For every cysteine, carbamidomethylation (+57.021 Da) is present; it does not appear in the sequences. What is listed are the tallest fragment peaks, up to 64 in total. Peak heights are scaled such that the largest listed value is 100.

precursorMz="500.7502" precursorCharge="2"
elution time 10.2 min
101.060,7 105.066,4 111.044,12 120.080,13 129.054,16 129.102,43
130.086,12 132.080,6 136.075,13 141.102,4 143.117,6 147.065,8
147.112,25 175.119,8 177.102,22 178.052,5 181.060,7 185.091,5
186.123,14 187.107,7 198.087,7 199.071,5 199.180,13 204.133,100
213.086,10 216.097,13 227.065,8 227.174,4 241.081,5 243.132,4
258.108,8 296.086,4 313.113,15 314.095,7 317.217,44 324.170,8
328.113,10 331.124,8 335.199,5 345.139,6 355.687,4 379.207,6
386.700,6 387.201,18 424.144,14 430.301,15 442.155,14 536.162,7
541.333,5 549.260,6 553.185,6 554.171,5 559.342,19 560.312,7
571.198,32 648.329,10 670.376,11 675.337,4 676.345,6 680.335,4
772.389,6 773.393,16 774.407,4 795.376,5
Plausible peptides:
1. [Gln->pyro-Glu]-QDSQEIIGK, probability 0.99
Modified residues: cyclisation to pyroglutamate on the N-terminus | Formula: C42H69N11O17 | Calculated mass: 999.4873 Da | Intensity explained: 64% | Cleavages seen: 7 of 8 | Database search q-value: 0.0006 | Neutral mass: 999.486 Da
Fragment assignments: 147.112 = y1 +K, 204.133 = y2 +G, 317.217 = y3 +I, 430.301 = y4 +I, 559.342 = y5 +E, 227.065 = b2 +[Gln->pyro-Glu]-QD, 314.095 = b3 +S, 442.155 = b4 +Q, 571.198 = b5 +E, 129.102 = y1-18, 130.086 = y1-17, 186.123 = y2-18, 187.107 = y2-17, 541.333 = y5-18, 670.376 = y6-17, 335.199 = y6-18^2+, 379.207 = y7-17^2+, 296.086 = b3-18, 424.144 = b4-18, 553.185 = b5-18, 554.171 = b5-17, 199.071 = a2, 198.087 = internal-SQ-18, 199.180 = internal-II-28, 216.097 = internal-SQ, 227.174 = internal-II, 243.132 = internal-EI, 258.108 = internal-QE, 313.113 = internal-DSQ-18, 331.124 = internal-DSQ, 345.139 = internal-SQE

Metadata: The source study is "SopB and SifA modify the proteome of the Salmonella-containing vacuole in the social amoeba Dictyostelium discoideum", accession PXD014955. Species in the dataset: Dictyostelium discoideum and Salmonella enterica subsp. enterica serovar Typhimurium str. 14028S. The sample: fraction: gel slice 4. The digesting enzyme was trypsin. Mass spectrometer: Q Exactive. Fragmentation method: HCD.